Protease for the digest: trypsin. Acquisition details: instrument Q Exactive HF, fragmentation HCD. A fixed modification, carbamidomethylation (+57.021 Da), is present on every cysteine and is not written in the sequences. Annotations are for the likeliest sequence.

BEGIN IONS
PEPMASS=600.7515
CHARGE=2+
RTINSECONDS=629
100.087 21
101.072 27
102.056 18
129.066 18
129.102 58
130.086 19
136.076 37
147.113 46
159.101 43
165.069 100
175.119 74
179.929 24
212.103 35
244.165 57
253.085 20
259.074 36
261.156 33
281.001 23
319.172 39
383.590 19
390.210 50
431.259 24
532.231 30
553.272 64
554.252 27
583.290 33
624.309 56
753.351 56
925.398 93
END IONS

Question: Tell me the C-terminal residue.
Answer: R, arginine.

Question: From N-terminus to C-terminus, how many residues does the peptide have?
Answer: The peptide has 11 residues.

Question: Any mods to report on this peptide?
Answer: Yes, namely oxidation on M1.

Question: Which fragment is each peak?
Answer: y1 +R = 175.119, y3 +GS = 319.172, y4 +A = 390.210, y5 +Y = 553.272, y6 +A = 624.309, y7 +E = 753.351, y9 +GD = 925.398, b2-CH4SO = 212.103, b2-NH3 = 259.074, internal-AG = 129.066, imm Q = 101.072, imm E = 102.056, imm Y = 136.076

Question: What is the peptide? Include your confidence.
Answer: M(ox)QGDEAYAGSR
Match probability: 0.99

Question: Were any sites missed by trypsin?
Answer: The peptide contains none.